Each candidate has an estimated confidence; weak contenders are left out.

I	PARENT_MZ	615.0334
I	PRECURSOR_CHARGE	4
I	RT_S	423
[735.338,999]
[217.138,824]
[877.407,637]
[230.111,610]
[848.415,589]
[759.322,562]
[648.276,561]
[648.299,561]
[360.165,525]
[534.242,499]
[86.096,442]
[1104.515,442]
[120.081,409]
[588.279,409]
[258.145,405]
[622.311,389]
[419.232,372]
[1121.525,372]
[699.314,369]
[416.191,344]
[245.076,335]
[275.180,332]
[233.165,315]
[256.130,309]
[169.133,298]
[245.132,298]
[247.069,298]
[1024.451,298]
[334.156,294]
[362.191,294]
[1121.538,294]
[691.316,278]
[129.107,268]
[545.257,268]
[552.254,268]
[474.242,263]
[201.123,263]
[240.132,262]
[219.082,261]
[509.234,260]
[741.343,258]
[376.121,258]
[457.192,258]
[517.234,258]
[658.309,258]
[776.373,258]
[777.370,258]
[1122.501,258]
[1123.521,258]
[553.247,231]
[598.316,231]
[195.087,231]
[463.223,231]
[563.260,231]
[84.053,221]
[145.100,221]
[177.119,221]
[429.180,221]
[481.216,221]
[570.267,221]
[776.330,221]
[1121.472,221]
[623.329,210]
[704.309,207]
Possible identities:
- ATTQWFILMDEPFTQNDGSQK, probability 90%
Calculated monoisotopic mass: 2456.1318 Da | Precursor mass error: -11.1 ppm | Backbone bonds with an ion: 9 of 20 | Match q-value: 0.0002 | Source protein: Isoleucine--tRNA ligase (ileS, A0A1A9HE30) | Position in protein: 412-432 | Species: Helicobacter pylori | Measured neutral mass: 2456.104 Da | Order taken from the database: A1-W5, L8-E11, T14-Q15, G18-K21
Fragment assignments:
86.096 → imm. L/I
120.081 → imm. F
145.100 → a2
256.130 → b3-H2O
258.145 → y2-NH3
376.121 → internal-MDE
416.191 → internal-TQW
419.232 → y4
517.234 → y5-NH3
534.242 → y5
552.254 → y10-H2O++
563.260 → internal-TQWF
570.267 → b5-H2O
588.279 → b5
648.299 → y6
735.338 → b6
759.322 → y7-NH3
848.415 → b7
877.407 → y8
1024.451 → y9
1104.515 → y10-NH3
1121.525 → y10

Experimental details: The peptides result from digestion with trypsin.